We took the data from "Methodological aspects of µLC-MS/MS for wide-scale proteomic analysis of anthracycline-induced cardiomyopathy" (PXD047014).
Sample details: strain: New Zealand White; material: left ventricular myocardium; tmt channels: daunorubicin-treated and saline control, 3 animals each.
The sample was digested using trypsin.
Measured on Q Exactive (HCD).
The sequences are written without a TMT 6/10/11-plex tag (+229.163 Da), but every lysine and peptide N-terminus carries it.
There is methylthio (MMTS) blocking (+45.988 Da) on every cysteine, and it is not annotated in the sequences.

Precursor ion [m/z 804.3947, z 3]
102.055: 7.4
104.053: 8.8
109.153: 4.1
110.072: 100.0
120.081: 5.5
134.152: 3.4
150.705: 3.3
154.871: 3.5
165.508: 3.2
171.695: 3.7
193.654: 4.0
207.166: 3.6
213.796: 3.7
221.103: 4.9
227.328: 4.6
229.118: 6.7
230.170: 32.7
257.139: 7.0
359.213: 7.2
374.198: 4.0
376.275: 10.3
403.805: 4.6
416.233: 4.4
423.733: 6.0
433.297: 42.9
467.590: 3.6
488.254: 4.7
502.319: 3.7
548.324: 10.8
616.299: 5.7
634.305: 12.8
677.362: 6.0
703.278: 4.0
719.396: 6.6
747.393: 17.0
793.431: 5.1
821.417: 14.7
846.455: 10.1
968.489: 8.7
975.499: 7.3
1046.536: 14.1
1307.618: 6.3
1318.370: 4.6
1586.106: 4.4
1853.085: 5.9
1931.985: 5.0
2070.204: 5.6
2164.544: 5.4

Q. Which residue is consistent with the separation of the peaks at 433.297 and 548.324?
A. Observed 115.027, residue mass 115.027, matched to asparagine (N) with deamidation.

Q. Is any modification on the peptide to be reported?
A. Yes. Modification entry: deamidation on N16.

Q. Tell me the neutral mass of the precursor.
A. 2410.162 Da, found by subtracting 1.00728 from the m/z and multiplying the difference by 3.

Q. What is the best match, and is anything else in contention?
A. EGMSIVEAMEHFGSEN[Deamidated]GK (99%)

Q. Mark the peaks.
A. 102.055 (imm E), 104.053 (imm M), 110.072 (imm H), 120.081 (imm F), 229.118 (int(VE)), 230.170 (intact tag), 359.213 (b1), 376.275 (y1), 416.233 (b2), 433.297 (y2), 548.324 (y3), 616.299 (b4-H2O), 634.305 (b4), 677.362 (y4), 719.396 (a5), 747.393 (b5), 821.417 (y6), 846.455 (b6), 968.489 (y7), 975.499 (b7), 1046.536 (b8)

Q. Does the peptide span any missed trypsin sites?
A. None were missed.

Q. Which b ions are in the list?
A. b1, b2, b4, b5, b6, b7 and b8.

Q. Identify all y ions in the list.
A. y1, y2, y3, y4, y6 and y7.